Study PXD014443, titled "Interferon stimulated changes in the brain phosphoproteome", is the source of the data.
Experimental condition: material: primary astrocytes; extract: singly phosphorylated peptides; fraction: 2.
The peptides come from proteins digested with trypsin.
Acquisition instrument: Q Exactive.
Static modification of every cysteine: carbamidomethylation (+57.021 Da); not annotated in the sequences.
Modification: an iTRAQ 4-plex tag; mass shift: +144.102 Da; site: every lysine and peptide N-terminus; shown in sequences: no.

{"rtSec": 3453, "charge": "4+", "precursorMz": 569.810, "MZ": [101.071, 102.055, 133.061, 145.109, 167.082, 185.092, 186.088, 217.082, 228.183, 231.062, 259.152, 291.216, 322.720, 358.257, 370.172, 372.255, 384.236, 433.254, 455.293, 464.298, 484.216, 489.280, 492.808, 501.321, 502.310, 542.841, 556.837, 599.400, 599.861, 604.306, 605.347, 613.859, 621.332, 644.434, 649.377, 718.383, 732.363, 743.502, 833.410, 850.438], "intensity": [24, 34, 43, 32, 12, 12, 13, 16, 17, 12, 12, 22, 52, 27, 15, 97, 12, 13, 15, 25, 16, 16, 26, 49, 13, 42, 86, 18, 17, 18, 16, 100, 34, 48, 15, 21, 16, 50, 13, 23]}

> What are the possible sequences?
NLKVPSGQNAETQKTDN
Assignment confidence: high, 99%

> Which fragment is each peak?
mz,ion
101.07,immonium Q
102.06,immonium E
133.06,y1
145.11,whole tag
167.08,int PS-H2O
185.09,int PS
186.09,int GQ
217.08,int TD
231.06,y2-NH3
259.15,b1
322.72,b3 2+
370.17,int PSGQ
372.26,b4 2+
455.29,b6-H2O 2+
464.30,b6 2+
484.22,int PSGQN
489.28,int KTD
492.81,b7 2+
502.31,int TQK
556.84,b8 2+
604.31,y4-NH3
605.35,b9-NH3 2+
613.86,b9 2+
621.33,y4
644.43,b3
649.38,b10 2+
732.36,y5-NH3
743.50,b4
833.41,y6-NH3
850.44,y6

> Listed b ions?
b1, b3, b4, b6, b7, b8, b9 and b10.